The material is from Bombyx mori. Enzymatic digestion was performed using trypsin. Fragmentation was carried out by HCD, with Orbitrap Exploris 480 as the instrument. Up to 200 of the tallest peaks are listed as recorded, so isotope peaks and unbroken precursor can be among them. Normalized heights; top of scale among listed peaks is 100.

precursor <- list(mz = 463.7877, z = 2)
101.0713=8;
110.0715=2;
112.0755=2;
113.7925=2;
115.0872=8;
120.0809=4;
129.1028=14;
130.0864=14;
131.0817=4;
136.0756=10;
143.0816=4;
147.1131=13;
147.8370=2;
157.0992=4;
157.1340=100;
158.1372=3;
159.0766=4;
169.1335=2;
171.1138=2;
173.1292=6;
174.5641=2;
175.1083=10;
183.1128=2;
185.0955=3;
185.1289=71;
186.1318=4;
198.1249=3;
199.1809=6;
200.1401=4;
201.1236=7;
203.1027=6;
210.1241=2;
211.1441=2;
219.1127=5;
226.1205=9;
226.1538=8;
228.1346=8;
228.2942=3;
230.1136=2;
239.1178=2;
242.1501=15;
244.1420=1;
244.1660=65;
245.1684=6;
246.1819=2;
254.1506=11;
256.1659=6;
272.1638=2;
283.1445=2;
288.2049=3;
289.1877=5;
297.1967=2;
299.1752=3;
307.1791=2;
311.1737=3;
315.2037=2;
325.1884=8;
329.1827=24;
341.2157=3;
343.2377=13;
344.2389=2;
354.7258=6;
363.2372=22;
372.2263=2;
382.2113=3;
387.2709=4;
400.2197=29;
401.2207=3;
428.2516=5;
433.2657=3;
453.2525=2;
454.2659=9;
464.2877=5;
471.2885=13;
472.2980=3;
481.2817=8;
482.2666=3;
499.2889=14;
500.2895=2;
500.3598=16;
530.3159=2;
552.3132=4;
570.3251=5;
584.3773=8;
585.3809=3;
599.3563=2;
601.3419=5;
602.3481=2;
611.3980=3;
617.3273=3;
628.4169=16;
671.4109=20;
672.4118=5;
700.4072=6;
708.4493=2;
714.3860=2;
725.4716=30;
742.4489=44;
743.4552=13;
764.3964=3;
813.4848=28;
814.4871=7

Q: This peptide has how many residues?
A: Peptide length = 9 residues.

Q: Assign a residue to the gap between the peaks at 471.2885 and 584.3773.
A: A gap of 113.0888 fits leucine or isoleucine (L/I), residue mass 113.0841.

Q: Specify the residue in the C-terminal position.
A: Lysine, i.e. K.

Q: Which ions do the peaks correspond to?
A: y1 = 147.11; y2 = 244.17; y3 = 343.24; y4 = 471.29; y5 = 584.38; y6 = 671.41; y7 = 742.45; y8 = 813.48; b2 = 185.13; b3 = 256.17; y1-H2O = 129.10; y1-NH3 = 130.09; y2-H2O = 226.15; y4-NH3 = 454.27; b4-H2O = 325.19; a2 = 157.13; internal AA-CO = 115.09; internal AS-CO = 131.08; internal AA = 143.08; internal AS = 159.08; internal SI-CO = 173.13; internal SI-H2O = 183.11; internal QV-CO = 200.14; internal SI = 201.12; internal QV = 228.13; internal AAS = 230.11; internal IQ = 242.15; internal SIQ-H2O = 311.17; internal SIQ = 329.18; internal ASIQ = 400.22; internal SIQV = 428.25; Q immonium = 101.07; a2 iso1 = 158.14; b2 iso1 = 186.13; y2 iso1 = 245.17; y3 iso1 = 344.24; internal ASIQ iso1 = 401.22; y5 iso1 = 585.38; y6 iso1 = 672.41; y7 iso1 = 743.46; y8 iso1 = 814.49

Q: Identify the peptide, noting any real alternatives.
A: LAASIQVPK, probability 99%

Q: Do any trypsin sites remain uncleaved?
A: No, none.

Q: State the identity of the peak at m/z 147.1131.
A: It is y1 at m/z 147.1131: the last residue (K), charge 1+.

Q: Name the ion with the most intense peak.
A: m/z 157.1340 is a2: the first 2 residues (LA), charge 1+, minus CO.

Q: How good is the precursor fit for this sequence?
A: Compared with the calculated m/z (463.7871), the error amounts to +1.3 ppm.